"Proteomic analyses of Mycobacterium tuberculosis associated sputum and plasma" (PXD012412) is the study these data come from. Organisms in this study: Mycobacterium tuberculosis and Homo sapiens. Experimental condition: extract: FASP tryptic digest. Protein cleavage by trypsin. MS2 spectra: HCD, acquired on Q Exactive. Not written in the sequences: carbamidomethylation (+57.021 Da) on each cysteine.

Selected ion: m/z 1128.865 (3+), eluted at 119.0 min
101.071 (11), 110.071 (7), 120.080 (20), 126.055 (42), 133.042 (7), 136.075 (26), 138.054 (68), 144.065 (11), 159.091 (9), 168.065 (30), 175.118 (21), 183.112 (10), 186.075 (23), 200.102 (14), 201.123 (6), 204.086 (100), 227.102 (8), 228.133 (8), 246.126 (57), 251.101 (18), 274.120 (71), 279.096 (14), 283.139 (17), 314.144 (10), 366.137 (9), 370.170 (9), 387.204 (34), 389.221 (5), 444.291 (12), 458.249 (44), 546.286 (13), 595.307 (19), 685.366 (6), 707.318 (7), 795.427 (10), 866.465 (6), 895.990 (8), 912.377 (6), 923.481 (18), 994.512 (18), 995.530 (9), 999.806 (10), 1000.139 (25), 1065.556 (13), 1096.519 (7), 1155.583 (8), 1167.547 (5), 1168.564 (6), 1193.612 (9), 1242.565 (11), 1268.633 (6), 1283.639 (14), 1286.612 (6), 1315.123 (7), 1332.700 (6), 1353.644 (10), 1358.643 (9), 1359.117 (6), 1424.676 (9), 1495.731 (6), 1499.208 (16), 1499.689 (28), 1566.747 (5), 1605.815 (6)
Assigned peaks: no ion series assigned
First choice: unidentified
Neutral mass: 3383.573 Da